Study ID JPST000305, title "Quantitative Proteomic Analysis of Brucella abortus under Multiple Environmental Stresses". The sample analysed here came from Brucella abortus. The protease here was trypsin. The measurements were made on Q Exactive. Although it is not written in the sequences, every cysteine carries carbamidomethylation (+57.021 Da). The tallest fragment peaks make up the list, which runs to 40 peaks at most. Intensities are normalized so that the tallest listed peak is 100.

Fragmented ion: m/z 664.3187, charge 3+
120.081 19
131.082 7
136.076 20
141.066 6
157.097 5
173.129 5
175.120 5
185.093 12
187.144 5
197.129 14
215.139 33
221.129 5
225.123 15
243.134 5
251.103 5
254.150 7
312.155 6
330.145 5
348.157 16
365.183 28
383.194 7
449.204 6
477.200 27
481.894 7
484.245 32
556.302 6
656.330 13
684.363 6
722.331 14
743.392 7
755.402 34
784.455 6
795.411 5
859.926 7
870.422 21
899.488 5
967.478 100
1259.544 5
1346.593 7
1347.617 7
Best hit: ELGTFPSYEPN(deam)AQHMLR
How sure: 99%
Alternatives: none found
Share of listed intensity explained: 72%
Bonds covered: 9 of 16
Fragment ions: 120.081 (F immonium), 136.076 (Y immonium), 157.097 (internal PS-CO), 175.120 (y1), 185.093 (internal PS), 215.139 (a2), 225.123 (b2-H2O), 243.134 (b2), 251.103 (internal SY), 330.145 (internal PSY-H2O), 348.157 (internal PSY), 383.194 (b4-H2O), 477.200 (internal PSYE), 484.245 (y8²⁺), 556.302 (y4), 684.363 (y5), 722.331 (y12²⁺), 755.402 (y6), 870.422 (y7), 967.478 (y8), 1346.593 (y11)